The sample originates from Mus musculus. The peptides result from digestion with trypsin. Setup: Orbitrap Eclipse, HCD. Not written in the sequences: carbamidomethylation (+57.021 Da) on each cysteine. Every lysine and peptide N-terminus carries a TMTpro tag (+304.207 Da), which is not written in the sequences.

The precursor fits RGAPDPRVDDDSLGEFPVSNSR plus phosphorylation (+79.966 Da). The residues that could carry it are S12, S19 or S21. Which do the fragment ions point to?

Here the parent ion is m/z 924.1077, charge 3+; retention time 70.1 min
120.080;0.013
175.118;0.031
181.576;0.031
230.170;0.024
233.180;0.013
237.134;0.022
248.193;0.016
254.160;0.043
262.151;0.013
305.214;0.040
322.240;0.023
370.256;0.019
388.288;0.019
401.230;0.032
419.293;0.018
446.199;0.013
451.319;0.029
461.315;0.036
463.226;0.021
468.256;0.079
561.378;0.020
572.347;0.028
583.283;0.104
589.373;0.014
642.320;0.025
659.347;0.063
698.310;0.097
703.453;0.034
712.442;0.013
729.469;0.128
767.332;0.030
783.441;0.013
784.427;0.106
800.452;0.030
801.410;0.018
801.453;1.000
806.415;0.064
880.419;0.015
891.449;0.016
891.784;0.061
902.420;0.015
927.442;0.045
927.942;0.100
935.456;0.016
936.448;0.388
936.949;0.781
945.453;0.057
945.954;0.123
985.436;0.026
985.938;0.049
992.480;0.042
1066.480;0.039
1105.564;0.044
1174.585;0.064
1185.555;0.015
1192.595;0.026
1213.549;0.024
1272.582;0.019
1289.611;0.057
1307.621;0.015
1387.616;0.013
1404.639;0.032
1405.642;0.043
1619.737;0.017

The site is S12, and the peptide is written RGAPDPRVDDDS(ph)LGEFPVSNSR. y6 at 659.347, y7 at 806.415 and y9 at 992.480 can be matched with the modification on S12, but not with it on S19. Compatible with y6 at 659.347, y7 at 806.415 and y9 at 992.480: S12. Not compatible: S21.

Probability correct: 99%
Assigned peaks: 120.080 (immonium F), 175.118 (y1), 254.160 (int. PR), 262.151 (y2), 305.214 (whole tag), 401.230 (b5(2+)), 446.199 (y4-NH3), 461.315 (b1), 463.226 (y4), 468.256 (int. DPRV), 561.378 (a3), 572.347 (b3-NH3), 583.283 (int. PRVDD), 589.373 (b3), 642.320 (y6-NH3), 659.347 (y6), 698.310 (int. PRVDDD), 783.441 (b5-H2O), 784.427 (b5-NH3), 801.453 (b5), 806.415 (y7), 891.449 (prec-H3PO4(3+)), 935.456 (y8), 936.448 (y17-H3PO4(2+)), 936.949 (y17-H3PO4(2+) iso1), 985.436 (y17(2+)), 985.938 (y17(2+) iso1), 992.480 (y9), 1105.564 (y10), 1174.585 (y11-H3PO4), 1289.611 (y12-H3PO4), 1404.639 (y13-H3PO4), 1405.642 (y13-H3PO4 iso1)